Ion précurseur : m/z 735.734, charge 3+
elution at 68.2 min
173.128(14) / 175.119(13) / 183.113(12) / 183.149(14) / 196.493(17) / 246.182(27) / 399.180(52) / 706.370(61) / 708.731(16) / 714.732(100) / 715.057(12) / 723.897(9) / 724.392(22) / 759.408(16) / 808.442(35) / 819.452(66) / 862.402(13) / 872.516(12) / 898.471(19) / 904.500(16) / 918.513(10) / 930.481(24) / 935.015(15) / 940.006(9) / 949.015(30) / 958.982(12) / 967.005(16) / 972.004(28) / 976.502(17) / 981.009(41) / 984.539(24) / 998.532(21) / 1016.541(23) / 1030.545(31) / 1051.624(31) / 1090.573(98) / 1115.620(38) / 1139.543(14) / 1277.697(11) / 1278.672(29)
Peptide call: C(pyrocam)VRPPIIVGDISRPAPM(ox)TVK (prob. 0.35)
Assignments:
y2 246.182
y7 759.408
y10 1115.620
b3 399.180
b6 706.370
b7 819.452
b8 918.513
b10 1090.573
b13++ 723.897
y8-NH3 898.471
y9-H2O 984.539
y10-CH4SO 1051.624
b18-NH3++ 972.004

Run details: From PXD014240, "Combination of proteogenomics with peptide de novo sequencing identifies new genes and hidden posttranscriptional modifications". Taxon: Sordaria macrospora. Sample conditions: strain: R19027 (wild type); genotype: wild type; genome: PRJNA391581; material: mycelium; time: 7 days; medium: BMM liquid medium; method: trypsin digestion, pH 8. Digestion protease: trypsin.